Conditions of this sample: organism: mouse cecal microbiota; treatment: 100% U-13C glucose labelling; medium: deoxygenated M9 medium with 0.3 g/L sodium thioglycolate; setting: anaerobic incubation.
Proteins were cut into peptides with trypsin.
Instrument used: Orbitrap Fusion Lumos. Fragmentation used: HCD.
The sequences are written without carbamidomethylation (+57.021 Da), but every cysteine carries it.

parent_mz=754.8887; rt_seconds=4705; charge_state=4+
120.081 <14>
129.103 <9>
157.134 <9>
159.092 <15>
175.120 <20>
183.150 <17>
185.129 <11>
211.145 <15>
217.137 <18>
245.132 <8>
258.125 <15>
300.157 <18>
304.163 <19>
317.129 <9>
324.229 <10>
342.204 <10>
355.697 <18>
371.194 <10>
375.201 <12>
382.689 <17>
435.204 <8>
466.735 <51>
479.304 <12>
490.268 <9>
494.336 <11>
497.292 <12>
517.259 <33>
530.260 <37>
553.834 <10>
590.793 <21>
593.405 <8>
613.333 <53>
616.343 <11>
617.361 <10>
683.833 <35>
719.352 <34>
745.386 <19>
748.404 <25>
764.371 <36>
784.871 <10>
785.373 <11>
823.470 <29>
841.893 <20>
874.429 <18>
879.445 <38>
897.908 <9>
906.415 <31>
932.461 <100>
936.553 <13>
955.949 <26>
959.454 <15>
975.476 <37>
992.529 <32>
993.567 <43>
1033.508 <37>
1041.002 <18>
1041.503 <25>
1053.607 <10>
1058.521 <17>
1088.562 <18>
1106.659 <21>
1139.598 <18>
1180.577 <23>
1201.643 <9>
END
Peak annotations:
| m/z | ion |
|---|---|
| 120.081 | immonium F |
| 159.092 | immonium W |
| 175.120 | y1 |
| 183.150 | internal-PI-CO |
| 211.145 | internal-PI |
| 258.125 | internal-AW |
| 304.163 | y2 |
| 317.129 | internal-NMA |
| 324.229 | internal-PIL |
| 342.204 | internal-IVE |
| 355.697 | b7++ |
| 382.689 | y6++ |
| 435.204 | internal-WFT |
| 466.735 | y8++ |
| 494.336 | internal-PILGI |
| 497.292 | b10++ |
| 517.259 | y9++ |
| 530.260 | y4 |
| 553.834 | b11++ |
| 590.793 | y10++ |
| 593.405 | internal-PILGIV |
| 613.333 | b6 |
| 683.833 | y11++ |
| 719.352 | y12++ |
| 764.371 | y6 |
| 784.871 | y13++ |
| 785.373 | y13++ iso1 |
| 823.470 | b8 |
| 841.893 | y14++ |
| 897.908 | y15-NH3++ |
| 906.415 | y15++ |
| 932.461 | y8 |
| 936.553 | b9 |
| 955.949 | y16++ |
| 992.529 | b18++ |
| 993.567 | b10 |
| 1033.508 | y9 |
| 1041.002 | y18++ |
| 1041.503 | y18++ iso1 |
| 1106.659 | b11 |
| 1180.577 | y10 |
ID: GDKVNVPILGIVENMAWFTPAPHPEER
Chance of being right: 99%
Other candidates: nothing close
Elemental formula: C137H210N36O39S
Theoretical neutral mass: 3015.5277 Da
Explained intensity: 73%
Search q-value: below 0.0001